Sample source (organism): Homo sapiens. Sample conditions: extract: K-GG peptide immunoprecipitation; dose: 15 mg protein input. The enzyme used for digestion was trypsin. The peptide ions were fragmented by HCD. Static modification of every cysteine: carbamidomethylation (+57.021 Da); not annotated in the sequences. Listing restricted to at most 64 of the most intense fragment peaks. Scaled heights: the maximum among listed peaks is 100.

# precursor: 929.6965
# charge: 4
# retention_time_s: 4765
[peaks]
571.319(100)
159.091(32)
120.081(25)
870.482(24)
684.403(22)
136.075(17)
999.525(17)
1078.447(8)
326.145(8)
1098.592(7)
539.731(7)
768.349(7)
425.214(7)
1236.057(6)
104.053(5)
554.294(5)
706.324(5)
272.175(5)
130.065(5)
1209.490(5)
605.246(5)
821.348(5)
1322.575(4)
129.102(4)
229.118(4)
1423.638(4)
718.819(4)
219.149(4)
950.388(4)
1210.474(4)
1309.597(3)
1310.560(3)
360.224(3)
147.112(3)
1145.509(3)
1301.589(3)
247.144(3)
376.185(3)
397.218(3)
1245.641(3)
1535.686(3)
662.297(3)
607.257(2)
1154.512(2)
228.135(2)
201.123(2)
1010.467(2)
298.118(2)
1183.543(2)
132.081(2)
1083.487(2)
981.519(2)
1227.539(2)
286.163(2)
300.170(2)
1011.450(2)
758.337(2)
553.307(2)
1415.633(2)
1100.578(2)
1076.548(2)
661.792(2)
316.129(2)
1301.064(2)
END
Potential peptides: {"GPMSMKEVDEQM[Oxidation]LAIQSKNSSYFVEWIPNNVK": "35%", "GPM[Oxidation]SMKEVDEQMLAIQSKNSSYFVEWIPNNVK": "30%", "GPMSM[Oxidation]KEVDEQMLAIQSKNSSYFVEWIPNNVK": "25%"}
Protein: Tubulin beta-6 chain (TUBB6, Q9BUF5); Position in protein: 319-350; Protein's organism: Homo sapiens
Identified fragments (first sequence):
y5	571.319
imm. W	159.091
imm. F	120.081
y7	870.482
y6	684.403
imm. Y	136.075
y8	999.525
int(PNN)	326.145
y9	1098.592
int(PNNV)	425.214
b22^2	1236.057
imm. M	104.053
y5-17	554.294
int(WI-28)	272.175
y1-18	129.102
int(EV)	229.118
b25^2	1423.638
int(FV-28)	219.149
b23^2	1309.597
y3	360.224
y1	147.112
int(FV)	247.144
int(FVE)	376.185
int(EV-28)	201.123
b18^2	1010.467
int(EW-18)	298.118
y8-18	981.519
b22-17^2	1227.539
y5^2	286.163
int(WI)	300.170
int(EW)	316.129